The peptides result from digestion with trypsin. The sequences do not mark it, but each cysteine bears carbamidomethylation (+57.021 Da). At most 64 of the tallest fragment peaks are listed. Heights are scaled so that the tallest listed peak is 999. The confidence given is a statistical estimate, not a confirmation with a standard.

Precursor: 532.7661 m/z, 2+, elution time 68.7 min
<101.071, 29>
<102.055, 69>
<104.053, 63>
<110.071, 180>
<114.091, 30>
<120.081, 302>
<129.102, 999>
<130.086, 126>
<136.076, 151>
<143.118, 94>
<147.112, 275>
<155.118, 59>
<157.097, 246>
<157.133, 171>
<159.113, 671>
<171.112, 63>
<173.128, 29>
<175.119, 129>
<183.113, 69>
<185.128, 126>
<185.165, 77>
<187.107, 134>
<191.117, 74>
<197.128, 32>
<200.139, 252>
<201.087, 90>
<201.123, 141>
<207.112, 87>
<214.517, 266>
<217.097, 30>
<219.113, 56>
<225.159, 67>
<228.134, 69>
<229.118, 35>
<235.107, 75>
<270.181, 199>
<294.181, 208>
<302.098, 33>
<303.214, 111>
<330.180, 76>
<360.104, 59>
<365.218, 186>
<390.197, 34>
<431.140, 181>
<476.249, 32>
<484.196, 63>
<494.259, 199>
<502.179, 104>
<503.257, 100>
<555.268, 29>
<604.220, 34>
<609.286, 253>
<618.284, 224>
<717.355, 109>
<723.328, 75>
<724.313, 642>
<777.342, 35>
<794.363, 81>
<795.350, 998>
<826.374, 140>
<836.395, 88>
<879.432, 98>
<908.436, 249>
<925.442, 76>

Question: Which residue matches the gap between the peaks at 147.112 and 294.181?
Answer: For a gap of 147.069, the match is phenylalanine (F), with residue mass 147.068.

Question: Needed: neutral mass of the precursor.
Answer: 1063.518 Da, i.e. (m/z − 1.00728) × 2.

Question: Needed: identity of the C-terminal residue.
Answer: K, lysine.

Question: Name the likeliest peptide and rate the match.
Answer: {"GVIAN[Deamidated]DEAFK": 0.99}

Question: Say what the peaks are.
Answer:
147.112: y1 +K
294.181: y2 +F
365.218: y3 +A
494.259: y4 +E
609.286: y5 +D
724.313: y6 +N[Deamidated]
795.350: y7 +A
908.436: y8 +I
157.097: b2 +GV
270.181: b3 +I
130.086: y1-NH3
476.249: y4-H2O
777.342: y7-H2O
129.102: a2
157.133: internal IA-CO
185.128: internal IA
191.117: internal AF-CO
201.087: internal EA
219.113: internal AF
302.098: internal AN[Deamidated]D
360.104: internal N[Deamidated]DE
431.140: internal AN[Deamidated]DE
102.055: E immonium
120.081: F immonium

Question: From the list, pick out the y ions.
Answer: y1, y2, y3, y4, y5, y6, y7 and y8.

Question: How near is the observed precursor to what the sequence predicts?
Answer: The theoretical value, m/z 532.7666, yields a relative error of -0.9 ppm.

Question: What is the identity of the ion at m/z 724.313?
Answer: The m/z 724.313 peak is y6, meaning the last 6 residues (NDEAFK), charge 1+.

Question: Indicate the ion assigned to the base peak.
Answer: The annotation at m/z 129.102 is a2, which stands for the first 2 residues (GV), charge 1+, minus CO.